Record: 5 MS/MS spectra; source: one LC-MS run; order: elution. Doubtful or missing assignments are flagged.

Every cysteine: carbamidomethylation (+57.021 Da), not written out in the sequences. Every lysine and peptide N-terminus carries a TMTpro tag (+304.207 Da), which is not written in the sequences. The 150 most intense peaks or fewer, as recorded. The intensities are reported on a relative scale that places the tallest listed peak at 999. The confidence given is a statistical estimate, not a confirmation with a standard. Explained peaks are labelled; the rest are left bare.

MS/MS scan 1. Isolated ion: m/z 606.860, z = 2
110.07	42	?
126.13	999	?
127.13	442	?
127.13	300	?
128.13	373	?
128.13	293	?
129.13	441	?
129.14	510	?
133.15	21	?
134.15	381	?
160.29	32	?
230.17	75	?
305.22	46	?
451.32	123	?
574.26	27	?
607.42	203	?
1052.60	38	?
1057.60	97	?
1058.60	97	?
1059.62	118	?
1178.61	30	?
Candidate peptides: unidentified

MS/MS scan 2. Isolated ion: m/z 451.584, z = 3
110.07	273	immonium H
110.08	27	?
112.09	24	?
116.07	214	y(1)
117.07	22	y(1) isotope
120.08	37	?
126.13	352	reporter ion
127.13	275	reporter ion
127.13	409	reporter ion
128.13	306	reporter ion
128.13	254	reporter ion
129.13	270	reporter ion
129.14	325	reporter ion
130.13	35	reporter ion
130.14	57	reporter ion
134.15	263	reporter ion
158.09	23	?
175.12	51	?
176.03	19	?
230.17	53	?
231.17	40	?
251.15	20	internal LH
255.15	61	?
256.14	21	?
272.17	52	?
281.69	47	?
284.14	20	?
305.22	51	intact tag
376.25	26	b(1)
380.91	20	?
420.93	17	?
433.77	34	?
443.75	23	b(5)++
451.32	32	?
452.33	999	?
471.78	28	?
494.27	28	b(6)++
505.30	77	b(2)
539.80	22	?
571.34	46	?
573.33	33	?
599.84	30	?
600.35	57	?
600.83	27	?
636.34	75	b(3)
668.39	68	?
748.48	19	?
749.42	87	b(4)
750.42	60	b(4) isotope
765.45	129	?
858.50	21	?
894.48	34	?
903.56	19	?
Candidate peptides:
1. AEMLHTHLP, 85%
Modified residues: only the fixed ones | Calculated monoisotopic mass: 1351.7243 Da | Backbone bonds with an ion: 7 of 8 | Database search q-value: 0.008

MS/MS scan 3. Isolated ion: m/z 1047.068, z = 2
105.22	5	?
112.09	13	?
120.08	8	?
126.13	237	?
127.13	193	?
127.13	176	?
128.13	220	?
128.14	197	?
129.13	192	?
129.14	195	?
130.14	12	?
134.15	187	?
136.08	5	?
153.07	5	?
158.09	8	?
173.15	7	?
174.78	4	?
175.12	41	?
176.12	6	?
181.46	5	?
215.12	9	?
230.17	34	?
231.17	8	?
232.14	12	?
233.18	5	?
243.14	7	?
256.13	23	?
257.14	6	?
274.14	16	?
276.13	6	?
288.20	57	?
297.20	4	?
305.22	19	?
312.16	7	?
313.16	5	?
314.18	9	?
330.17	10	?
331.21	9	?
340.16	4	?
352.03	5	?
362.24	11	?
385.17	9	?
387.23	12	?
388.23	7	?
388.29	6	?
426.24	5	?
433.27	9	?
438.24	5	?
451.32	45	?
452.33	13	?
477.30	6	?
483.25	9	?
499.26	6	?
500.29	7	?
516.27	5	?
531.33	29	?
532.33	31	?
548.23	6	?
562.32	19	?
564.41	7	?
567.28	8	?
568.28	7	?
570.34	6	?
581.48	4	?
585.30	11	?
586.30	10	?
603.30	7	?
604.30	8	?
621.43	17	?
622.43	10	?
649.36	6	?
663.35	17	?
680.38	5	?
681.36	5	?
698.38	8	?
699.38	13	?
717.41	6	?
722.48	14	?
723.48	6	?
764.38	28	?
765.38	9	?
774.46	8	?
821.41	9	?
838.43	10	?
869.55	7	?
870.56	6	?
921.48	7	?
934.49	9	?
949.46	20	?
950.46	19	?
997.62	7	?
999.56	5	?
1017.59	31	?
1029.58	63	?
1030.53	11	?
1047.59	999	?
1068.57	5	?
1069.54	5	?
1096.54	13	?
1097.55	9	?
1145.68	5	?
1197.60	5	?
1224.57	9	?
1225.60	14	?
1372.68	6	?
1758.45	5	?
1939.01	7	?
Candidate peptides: no peptide assigned

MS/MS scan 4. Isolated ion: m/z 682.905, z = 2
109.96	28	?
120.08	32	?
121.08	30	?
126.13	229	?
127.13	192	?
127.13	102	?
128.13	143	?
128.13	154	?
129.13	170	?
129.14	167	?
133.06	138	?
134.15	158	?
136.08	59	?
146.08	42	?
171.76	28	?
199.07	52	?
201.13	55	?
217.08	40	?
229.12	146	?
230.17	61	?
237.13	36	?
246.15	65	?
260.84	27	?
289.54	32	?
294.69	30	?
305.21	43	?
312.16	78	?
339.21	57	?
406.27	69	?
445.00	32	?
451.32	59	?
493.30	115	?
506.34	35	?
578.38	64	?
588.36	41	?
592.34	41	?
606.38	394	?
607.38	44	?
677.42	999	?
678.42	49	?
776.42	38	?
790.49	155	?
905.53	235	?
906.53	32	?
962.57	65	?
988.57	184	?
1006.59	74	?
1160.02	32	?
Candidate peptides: none found

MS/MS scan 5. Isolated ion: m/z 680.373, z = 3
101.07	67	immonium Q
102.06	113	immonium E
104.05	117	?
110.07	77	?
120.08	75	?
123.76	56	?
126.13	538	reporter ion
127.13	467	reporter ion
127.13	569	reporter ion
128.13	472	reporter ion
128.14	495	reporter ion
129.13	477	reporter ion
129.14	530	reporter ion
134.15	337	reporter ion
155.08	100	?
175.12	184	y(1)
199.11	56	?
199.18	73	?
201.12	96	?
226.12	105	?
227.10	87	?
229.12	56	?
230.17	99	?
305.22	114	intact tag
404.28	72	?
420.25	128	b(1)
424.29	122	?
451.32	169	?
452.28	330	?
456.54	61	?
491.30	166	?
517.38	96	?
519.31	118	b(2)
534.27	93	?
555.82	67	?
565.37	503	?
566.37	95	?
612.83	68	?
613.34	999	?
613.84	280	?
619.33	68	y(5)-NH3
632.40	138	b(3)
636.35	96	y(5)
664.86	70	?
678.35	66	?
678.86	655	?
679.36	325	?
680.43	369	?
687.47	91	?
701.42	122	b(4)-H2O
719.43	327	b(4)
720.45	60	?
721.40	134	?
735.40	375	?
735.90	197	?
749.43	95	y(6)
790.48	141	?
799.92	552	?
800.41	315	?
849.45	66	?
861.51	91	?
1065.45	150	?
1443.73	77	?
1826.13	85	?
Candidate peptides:
1. DVLSLDDEVLQAVYR, 95%
Modified residues: only the fixed ones | Calculated monoisotopic mass: 2038.0907 Da | Backbone bonds with an ion: 7 of 14 | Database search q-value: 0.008

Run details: The sample derives from Mus musculus. Experimental condition: material: medial prefrontal cortex. The digesting enzyme was trypsin. Source instrument: Orbitrap Fusion Lumos.